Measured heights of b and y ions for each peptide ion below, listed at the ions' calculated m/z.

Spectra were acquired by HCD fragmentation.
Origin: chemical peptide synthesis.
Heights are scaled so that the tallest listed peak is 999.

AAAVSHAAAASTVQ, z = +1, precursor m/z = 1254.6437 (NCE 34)
143.081 (30) (b2)
147.076 (30) (y1)
214.119 (140) (b3)
246.145 (20) (y2)
313.187 (60) (b4)
400.219 (80) (b5)
537.278 (629) (b6)
608.315 (999) (b7)
679.352 (759) (b8)
750.389 (639) (b9)
821.426 (380) (b10)
855.432 (70) (y9)
908.458 (100) (b11)
942.464 (20) (y10)
1009.506 (40) (b12)
1108.575 (30) (b13)

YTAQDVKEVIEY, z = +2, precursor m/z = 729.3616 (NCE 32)
182.081 (999) (y1)
265.118 (537) (b2)
311.124 (204) (y2)
336.155 (55) (b3)
424.208 (37) (y3)
464.214 (111) (b4)
468.227 (148) (b8^2+)
517.761 (55) (b9^2+)
579.241 (296) (b5)
678.309 (259) (b6)
780.414 (185) (y6)
806.404 (74) (b7)
879.482 (74) (y7)
935.447 (796) (b8)
994.509 (130) (y8)
1034.515 (925) (b9)
1147.599 (278) (b10)
1193.605 (148) (y10)
1276.642 (92) (b11)
1294.652 (55) (y11)

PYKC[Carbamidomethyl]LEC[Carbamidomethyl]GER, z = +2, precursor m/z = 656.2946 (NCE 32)
175.119 (90) (y1)
261.123 (160) (b2)
361.183 (30) (y3)
389.218 (100) (b3)
521.214 (140) (y4)
526.237 (460) (y8^2+)
549.249 (60) (b4)
607.768 (240) (y9^2+)
650.256 (200) (y5)
662.333 (20) (b5)
763.340 (290) (y6)
791.376 (20) (b6)
923.371 (999) (y7)
1051.466 (569) (y8)
1214.529 (130) (y9)

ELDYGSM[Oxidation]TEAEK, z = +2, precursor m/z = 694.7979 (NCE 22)
147.113 (110) (y1)
243.134 (230) (b2)
276.155 (90) (y2)
347.193 (150) (y3)
358.161 (210) (b3)
434.689 (10) (y8^2+)
476.235 (90) (y4)
516.221 (300) (y9^2+)
521.224 (80) (b4)
573.735 (250) (y10^2+)
577.283 (130) (y5)
578.246 (40) (b5)
630.277 (60) (y11^2+)
665.278 (20) (b6)
724.318 (130) (y6)
811.350 (250) (y7)
868.372 (999) (y8)
1031.435 (280) (y9)
1042.403 (20) (b9)
1113.440 (10) (b10)
1146.462 (420) (y10)
1242.483 (30) (b11)

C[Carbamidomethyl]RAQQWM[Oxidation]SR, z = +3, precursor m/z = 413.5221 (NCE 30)
159.073 (40) (b2^2+)
175.119 (320) (y1)
194.592 (80) (b3^2+)
258.621 (390) (b4^2+)
262.151 (659) (y2)
317.139 (310) (b2)
322.650 (30) (b5^2+)
388.176 (450) (b3)
409.186 (999) (y3)
516.235 (999) (b4)
595.266 (629) (y4)
644.293 (559) (b5)
723.324 (110) (y5)

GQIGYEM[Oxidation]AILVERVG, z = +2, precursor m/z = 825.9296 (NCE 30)
186.087 (999) (b2)
299.171 (110) (b3)
331.209 (180) (y3)
356.193 (80) (b4)
460.251 (470) (y4)
519.256 (60) (b5)
559.320 (430) (y5)
566.805 (20) (y10^2+)
648.299 (40) (b6)
672.404 (689) (y6)
733.390 (140) (y13^2+)
785.488 (330) (y7)
788.414 (30) (b14^2+)
856.525 (290) (y8)
866.371 (50) (b8)
979.455 (50) (b9)
1003.560 (250) (y9)
1092.539 (20) (b10)
1132.603 (330) (y10)
1295.666 (140) (y11)
1352.688 (519) (y12)
1465.772 (130) (y13)

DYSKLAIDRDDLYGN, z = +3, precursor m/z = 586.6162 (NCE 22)
133.061 (729) (y1)
190.082 (779) (y2)
279.098 (110) (b2)
353.146 (190) (y3)
366.130 (30) (b3)
466.230 (10) (y4)
589.296 (50) (b10^2+)
607.309 (20) (b5)
646.810 (230) (b11^2+)
678.346 (30) (b6)
703.352 (999) (b12^2+)
740.376 (100) (y13^2+)
784.883 (919) (b13^2+)
791.430 (20) (b7)
813.394 (709) (b14^2+)

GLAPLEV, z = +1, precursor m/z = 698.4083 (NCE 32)
171.113 (130) (b2)
242.150 (140) (b3)
247.129 (180) (y2)
339.203 (200) (b4)
360.213 (110) (y3)
457.266 (999) (y4)
528.303 (100) (y5)

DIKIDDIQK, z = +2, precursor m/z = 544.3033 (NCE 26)
147.113 (180) (y1)
229.118 (80) (b2)
275.171 (90) (y2)
357.213 (70) (b3)
388.255 (190) (y3)
430.248 (999) (y7^2+)
470.297 (120) (b4)
486.790 (739) (y8^2+)
503.282 (100) (y4)
585.324 (150) (b5)
618.309 (290) (y5)
700.351 (200) (b6)
731.393 (649) (y6)
813.435 (80) (b7)
859.488 (330) (y7)
941.494 (100) (b8)